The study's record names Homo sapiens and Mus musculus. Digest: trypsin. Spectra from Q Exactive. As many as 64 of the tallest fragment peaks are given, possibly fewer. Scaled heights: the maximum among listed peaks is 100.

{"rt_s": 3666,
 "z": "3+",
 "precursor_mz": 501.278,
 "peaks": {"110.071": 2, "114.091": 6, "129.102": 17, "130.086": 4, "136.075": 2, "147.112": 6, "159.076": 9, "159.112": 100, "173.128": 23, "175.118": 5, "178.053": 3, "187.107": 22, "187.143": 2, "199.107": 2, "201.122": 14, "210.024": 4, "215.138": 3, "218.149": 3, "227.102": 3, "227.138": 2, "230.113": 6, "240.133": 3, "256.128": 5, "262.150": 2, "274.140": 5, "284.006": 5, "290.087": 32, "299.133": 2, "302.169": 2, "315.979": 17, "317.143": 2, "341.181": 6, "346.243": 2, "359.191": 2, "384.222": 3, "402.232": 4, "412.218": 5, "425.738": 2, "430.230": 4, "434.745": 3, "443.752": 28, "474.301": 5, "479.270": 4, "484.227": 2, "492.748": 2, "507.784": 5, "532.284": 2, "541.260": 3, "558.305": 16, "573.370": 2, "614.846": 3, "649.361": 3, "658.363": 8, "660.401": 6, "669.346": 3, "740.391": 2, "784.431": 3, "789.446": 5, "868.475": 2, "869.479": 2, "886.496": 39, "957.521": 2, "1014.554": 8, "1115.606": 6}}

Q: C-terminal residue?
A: K, lysine.

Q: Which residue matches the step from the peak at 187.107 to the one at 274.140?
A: Peak-to-peak difference 87.033; matches serine (S), residue mass 87.032.

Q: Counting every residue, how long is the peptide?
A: The peptide has 15 residues.

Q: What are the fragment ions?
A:
147.11 → y(1) +K
218.15 → y(2) +A
346.24 → y(3) +K
474.30 → y(4) +Q
573.37 → y(5) +V
660.40 → y(6) +S
789.45 → y(7) +E
886.50 → y(8) +P
443.75 → y(8)²⁺
479.27 → y(9)²⁺ +A
1014.55 → y(10) +G
507.78 → y(10)²⁺
1115.61 → y(11) +T
558.31 → y(11)²⁺
614.85 → y(12)²⁺ +L
658.36 → y(13)²⁺ +S
187.11 → b(2) +SV
274.14 → b(3) +S
129.10 → y(1)-H2O
130.09 → y(1)-NH3
201.12 → y(2)-NH3
434.75 → y(8)-H2O²⁺
649.36 → y(13)-H2O²⁺
256.13 → b(3)-H2O
159.11 → a(2)
159.08 → internal TG
187.14 → internal LT-CO
199.11 → internal PE-CO
215.14 → internal LT
227.10 → internal PE
230.11 → internal TGA
302.17 → internal SLT
359.19 → internal SLTG
541.26 → internal PESVQ

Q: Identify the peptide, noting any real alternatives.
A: SVSLTGAPESVQKAK (0.99)

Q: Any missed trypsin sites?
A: The sequence shows 1: after K13.

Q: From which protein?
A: Far upstream element-binding protein 2 (KHSRP, Q92945, Homo sapiens), residues 191 to 205 (other genes whose proteins hold it: 1).